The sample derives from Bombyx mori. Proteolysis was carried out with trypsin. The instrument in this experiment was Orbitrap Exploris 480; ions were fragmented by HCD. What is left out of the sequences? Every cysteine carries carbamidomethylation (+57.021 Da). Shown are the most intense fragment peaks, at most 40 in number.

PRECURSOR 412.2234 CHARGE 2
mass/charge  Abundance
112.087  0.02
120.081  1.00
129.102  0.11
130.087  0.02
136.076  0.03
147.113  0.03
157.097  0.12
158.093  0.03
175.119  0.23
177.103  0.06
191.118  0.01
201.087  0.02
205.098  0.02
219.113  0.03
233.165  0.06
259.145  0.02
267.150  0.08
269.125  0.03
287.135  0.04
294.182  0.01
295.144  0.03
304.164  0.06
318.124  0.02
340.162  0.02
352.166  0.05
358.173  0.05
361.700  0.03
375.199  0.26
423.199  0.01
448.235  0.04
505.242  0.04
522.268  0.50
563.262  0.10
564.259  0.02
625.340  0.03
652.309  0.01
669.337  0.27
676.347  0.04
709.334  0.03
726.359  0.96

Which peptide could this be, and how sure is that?
  TPSMLFK (95%)

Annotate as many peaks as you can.
120.08,imm. F
129.10,y1-H2O
130.09,y1-NH3
147.11,y1
294.18,y2
304.16,y5-H2O(2+)
361.70,y6(2+)
625.34,y5
Probably co-isolated: VGFFAER, charge 2, m/z 413.22; its peaks: b2 157.10, y1 175.12, y3 375.20, b5 522.27, y5 669.34, y6 726.36